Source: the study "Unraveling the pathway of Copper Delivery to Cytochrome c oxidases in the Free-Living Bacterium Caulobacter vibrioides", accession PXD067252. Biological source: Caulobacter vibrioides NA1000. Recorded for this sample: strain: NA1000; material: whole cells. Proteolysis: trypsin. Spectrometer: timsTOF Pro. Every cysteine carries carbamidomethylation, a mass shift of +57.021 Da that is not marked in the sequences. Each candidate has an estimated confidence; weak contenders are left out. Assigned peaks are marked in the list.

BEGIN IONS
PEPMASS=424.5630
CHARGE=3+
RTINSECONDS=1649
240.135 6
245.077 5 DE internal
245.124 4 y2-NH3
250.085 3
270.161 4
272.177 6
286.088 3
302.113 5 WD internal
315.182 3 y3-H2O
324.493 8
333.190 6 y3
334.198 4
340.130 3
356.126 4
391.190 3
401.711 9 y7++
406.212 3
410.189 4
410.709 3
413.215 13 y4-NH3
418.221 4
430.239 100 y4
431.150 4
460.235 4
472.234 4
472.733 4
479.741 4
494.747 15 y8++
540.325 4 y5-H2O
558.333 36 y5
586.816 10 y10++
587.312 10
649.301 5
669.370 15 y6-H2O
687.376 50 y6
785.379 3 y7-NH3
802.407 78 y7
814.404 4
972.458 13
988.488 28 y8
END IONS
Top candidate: VALWDEKPASR, very high, 99%
Modified residues: none
Calculated monoisotopic mass: 1270.6670 Da
Share of listed intensity explained: 78%
Organism: Caulobacter vibrioides
Measured neutral mass: 1270.667 Da
Order not fixed by the main ion series: A2-L3, A9-R11